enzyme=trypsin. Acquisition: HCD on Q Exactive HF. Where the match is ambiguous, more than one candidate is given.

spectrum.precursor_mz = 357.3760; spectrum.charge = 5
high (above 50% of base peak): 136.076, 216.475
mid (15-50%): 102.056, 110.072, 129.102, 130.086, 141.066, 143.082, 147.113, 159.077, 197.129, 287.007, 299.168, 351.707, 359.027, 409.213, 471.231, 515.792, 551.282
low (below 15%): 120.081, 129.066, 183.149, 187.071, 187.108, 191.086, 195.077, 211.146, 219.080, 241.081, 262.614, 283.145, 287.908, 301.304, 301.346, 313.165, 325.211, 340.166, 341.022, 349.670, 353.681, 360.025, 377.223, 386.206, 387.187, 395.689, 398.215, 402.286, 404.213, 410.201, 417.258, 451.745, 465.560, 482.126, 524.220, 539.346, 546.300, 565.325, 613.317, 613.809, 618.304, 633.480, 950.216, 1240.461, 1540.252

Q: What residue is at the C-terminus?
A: The residue is lysine (K).

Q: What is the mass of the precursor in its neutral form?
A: Neutral mass: 1781.844 Da; formula: (m/z − 1.00728) × 5.

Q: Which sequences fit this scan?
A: EEIDAHRDDYHRVK
P(correct): 0.99

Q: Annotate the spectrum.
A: 147.113 y(1), 402.286 y(3), 539.346 y(4), 351.707 y(5) 2+, 409.213 y(6) 2+, 613.317 y(9) 2+, 471.231 y(11) 3+, 283.145 y(11) 5+, 129.102 y(1)-H2O, 130.086 y(1)-NH3, 241.081 b(2)-H2O, 102.056 a(1), 524.220 int HRDD, 110.072 H immonium, 136.076 Y immonium